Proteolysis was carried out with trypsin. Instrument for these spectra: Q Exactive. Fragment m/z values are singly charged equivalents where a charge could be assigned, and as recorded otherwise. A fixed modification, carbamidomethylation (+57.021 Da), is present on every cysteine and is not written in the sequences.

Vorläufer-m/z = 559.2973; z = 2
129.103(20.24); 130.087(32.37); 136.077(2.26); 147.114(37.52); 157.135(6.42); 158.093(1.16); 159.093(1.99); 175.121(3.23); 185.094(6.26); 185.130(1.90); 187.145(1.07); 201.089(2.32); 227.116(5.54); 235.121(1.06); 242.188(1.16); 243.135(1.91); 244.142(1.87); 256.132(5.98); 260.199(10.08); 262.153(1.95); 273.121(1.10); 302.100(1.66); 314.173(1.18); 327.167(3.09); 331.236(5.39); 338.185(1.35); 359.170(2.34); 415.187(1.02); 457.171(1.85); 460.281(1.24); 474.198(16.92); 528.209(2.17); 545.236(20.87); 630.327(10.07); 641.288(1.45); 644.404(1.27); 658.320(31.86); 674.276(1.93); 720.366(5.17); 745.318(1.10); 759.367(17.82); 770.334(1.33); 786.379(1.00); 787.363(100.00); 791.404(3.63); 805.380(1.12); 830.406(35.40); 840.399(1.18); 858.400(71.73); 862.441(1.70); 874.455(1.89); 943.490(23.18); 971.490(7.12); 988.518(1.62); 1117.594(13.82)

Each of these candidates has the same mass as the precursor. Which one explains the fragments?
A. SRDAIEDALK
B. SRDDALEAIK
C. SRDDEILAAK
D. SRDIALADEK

Pick B, SRDDALEAIK.

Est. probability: 0.99
Interpreted peaks:
129.103 → y1-H2O
130.087 → y1-NH3
147.114 → y1
157.135 → internal-AL-CO
185.130 → internal-AL
201.089 → internal-EA
227.116 → b2-NH3
242.188 → y2-H2O
243.135 → internal-LE
244.142 → b2
260.199 → y2
273.121 → b5^2
302.100 → internal-DDA
314.173 → internal-ALE
331.236 → y3
359.170 → b3
415.187 → internal-DDAL
457.171 → b4-NH3
460.281 → y4
474.198 → b4
528.209 → b5-NH3
545.236 → b5
630.327 → a6
641.288 → b6-NH3
644.404 → y6
658.320 → b6
759.367 → a7
770.334 → b7-NH3
787.363 → b7
830.406 → a8
858.400 → b8
874.455 → y8
943.490 → a9
971.490 → b9
1117.594 → parent